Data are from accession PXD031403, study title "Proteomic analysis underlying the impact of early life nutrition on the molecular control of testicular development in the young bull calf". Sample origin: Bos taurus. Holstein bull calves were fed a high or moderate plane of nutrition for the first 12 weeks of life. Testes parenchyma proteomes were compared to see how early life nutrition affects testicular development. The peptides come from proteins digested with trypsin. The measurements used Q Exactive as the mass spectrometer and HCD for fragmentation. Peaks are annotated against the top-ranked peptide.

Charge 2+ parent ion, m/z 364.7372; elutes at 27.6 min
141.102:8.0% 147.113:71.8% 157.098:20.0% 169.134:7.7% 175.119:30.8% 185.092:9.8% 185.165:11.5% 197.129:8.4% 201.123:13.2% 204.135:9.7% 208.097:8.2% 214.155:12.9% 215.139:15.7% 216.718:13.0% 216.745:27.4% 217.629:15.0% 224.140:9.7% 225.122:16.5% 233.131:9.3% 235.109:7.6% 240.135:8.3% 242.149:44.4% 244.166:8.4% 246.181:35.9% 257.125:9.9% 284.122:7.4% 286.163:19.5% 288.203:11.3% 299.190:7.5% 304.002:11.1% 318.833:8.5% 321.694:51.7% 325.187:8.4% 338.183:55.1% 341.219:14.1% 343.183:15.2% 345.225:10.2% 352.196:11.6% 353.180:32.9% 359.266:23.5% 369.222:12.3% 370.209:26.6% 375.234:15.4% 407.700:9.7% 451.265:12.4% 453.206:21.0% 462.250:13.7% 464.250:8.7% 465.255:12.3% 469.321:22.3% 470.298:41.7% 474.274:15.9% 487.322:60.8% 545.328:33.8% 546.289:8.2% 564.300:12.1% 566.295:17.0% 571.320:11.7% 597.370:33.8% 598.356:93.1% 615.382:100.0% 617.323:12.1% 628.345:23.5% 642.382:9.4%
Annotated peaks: 147.113 y1, 214.155 a3, 224.140 b3-H2O, 242.149 b3, 244.166 y4++, 257.125 internal AGQ, 341.219 internal QVL, 352.196 b4-H2O, 353.180 b4-NH3, 359.266 y3, 370.209 b4, 451.265 b5-H2O, 470.298 y4-NH3, 487.322 y4, 598.356 y6-NH3, 615.382 y6
Peptide matches: {"LAGQVLK": "55%"}